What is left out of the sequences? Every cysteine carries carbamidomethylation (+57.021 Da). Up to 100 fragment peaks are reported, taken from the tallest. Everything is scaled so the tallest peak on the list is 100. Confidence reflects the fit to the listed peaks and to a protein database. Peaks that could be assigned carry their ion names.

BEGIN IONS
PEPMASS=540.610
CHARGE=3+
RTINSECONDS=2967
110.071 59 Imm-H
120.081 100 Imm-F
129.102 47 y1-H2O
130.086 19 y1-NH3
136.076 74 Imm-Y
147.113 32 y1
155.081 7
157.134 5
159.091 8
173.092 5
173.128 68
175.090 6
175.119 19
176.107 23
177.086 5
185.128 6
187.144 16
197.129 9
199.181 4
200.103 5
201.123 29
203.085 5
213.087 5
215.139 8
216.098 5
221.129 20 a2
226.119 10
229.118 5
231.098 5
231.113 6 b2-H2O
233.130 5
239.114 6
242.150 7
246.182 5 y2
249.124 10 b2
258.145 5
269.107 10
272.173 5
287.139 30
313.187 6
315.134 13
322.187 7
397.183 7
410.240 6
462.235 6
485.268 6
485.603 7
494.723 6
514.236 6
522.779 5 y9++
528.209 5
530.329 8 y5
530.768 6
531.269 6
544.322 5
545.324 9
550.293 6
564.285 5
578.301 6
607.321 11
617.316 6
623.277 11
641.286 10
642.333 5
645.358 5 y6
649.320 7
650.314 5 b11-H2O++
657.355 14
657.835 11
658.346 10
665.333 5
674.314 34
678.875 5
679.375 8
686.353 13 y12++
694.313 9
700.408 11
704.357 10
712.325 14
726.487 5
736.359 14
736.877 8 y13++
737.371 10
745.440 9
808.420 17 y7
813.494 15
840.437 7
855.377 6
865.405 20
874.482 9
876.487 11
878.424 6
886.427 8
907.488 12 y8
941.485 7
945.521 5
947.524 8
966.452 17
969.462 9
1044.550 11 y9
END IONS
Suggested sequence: FTAQQHVYDINGVK, probability 0.99
Molecular formula: C73H110N20O22
Monoisotopic mass: 1618.8104 Da
Bonds covered: 9 of 13
Observed mass: 1618.808 Da
Residues whose order the peaks leave open: A3-Q5, I10-G12

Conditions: Proteins were digested with trypsin. The mass spectrometer used was Orbitrap Exploris 480, with HCD as the fragmentation method.